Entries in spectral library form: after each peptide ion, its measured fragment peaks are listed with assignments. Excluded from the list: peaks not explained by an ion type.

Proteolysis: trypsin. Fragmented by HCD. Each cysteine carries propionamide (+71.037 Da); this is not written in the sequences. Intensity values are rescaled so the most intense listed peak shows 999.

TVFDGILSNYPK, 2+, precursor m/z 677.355
[
120.081 [569] "imm(F)"
129.102 [379] "y1-H2O"
130.086 [75] "y1-NH3"
136.076 [302] "imm(Y)"
147.113 [134] "y1"
173.128 [999] "a2"
183.113 [45] "b2-H2O"
201.123 [351] "b2"
235.107 [72] "internal FD-CO"
244.165 [191] "y2"
263.102 [70] "internal FD"
320.124 [81] "internal FDG"
407.230 [58] "y3"
433.207 [37] "internal FDGI"
504.249 [53] "y4-NH3"
608.305 [152] "y5"
721.386 [231] "y6"
834.463 [37] "y7"
891.493 [150] "y8"
1006.521 [130] "y9"
1153.584 [199] "y10"
]
Match confidence: 0.99

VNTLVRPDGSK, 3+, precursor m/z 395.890
[
84.081 [795] "imm(K-NH3)"
86.097 [828] "imm(L/I)"
87.056 [94] "imm(N)"
88.040 [79] "imm(D)"
129.102 [999] "y1-H2O"
130.086 [326] "y1-NH3"
147.113 [441] "y1"
186.124 [94] "a2"
187.144 [383] "internal TL-CO"
188.103 [135] "internal NT-CO"
197.091 [140] "b2-NH3"
197.128 [77] "internal TL-H2O"
198.087 [50] "internal NT-H2O"
213.088 [67] "internal PD"
214.118 [165] "b2"
215.139 [110] "internal TL"
216.098 [125] "internal NT"
234.145 [79] "y2"
291.166 [367] "y3"
297.156 [53] "b3-H2O"
329.183 [53] "internal NTL"
379.712 [101] "y7++"
436.253 [77] "y8++"
468.257 [70] "internal VRPD"
486.778 [214] "y9++"
503.244 [119] "y5"
534.792 [79] "y10-H2O++"
535.290 [163] "y10-NH3++"
543.794 [97] "y10++"
659.347 [105] "y6"
740.403 [52] "y7-H2O"
741.390 [58] "y7-NH3"
758.413 [253] "y7"
871.497 [150] "y8"
]
Match confidence: 0.99